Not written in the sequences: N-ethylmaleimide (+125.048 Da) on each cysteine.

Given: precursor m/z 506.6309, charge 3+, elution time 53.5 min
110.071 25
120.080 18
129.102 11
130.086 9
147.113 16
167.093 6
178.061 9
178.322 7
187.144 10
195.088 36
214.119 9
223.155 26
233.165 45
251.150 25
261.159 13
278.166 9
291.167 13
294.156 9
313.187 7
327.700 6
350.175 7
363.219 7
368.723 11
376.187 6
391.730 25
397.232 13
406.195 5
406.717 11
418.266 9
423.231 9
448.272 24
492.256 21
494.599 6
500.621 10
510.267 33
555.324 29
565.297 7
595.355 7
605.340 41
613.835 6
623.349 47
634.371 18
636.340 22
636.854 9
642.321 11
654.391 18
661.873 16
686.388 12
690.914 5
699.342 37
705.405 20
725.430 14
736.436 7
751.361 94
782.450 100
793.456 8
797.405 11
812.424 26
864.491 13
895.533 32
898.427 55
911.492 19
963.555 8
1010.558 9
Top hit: HITASILGAVHTAVK 0.99
Mods: none
Error: -1.1 ppm
Intensity explained: 54%
Stretches of unproven order: T3-A4, T12-A13
Fragment ions: 110.071: H immonium; 129.102: y1-H2O; 130.086: y1-NH3; 147.113: y1; 223.155: a2; 251.150: b2; 278.166: y5++; 327.700: y6++; 363.219: y7++; 368.723: b7++; 391.730: y8++; 397.232: b8++; 418.266: y4; 423.231: b4; 448.272: y9++; 492.256: b5-H2O; 500.621: precursor-H2O+++; 510.267: b5; 555.324: y5; 595.355: a6; 605.340: b6-H2O; 623.349: b6; 634.371: y13++; 636.854: b13++; 654.391: y6; 686.388: b14++; 690.914: y14++; 725.430: y7; 736.436: b7; 782.450: y8; 793.456: b8; 864.491: b9; 895.533: y9; 963.555: b10

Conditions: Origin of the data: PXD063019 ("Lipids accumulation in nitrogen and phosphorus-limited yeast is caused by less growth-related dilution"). Species in the dataset: Yarrowia lipolytica and Rhodotorula toruloides. The sample: strain: IFO0880; material: cells; method: label-free data-dependent acquisition, Orbitrap Fusion Lumos. Cleavage enzyme: trypsin. Fragmentation was carried out by HCD.